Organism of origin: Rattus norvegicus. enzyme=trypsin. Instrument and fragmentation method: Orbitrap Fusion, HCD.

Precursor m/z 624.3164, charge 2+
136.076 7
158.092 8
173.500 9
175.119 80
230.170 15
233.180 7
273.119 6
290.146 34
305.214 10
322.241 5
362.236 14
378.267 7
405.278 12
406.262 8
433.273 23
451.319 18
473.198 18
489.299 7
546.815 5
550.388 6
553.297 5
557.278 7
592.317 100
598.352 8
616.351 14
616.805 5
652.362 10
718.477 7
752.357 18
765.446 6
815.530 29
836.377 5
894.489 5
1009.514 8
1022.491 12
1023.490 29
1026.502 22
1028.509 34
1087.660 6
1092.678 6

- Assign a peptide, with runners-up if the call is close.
  * [TMTpro]-TM[Oxidation]YLEDR - high, 99%

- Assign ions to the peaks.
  [(175.119, "y1+"), (290.146, "y2+"), (406.262, "b1+"), (553.297, "b2+"), (158.092, "y1-NH3+"), (273.119, "y2-NH3+"), (489.299, "b2-CH4SO+"), (652.362, "b3-CH4SO+"), (765.446, "b4-CH4SO+"), (894.489, "b5-CH4SO+"), (1009.514, "b6-CH4SO+"), (378.267, "a1+"), (592.317, "prec-CH4SO++"), (136.076, "imm. Y"), (305.214, "intact tag")]

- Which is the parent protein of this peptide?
  Ras-related protein Rab-6A (Rab6a, Q9WVB1), residues 54 to 60 (not unique: other genes encoding it, 2).

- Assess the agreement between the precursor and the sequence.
  Computed m/z 624.3167, giving -0.5 ppm error.

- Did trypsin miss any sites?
  Zero.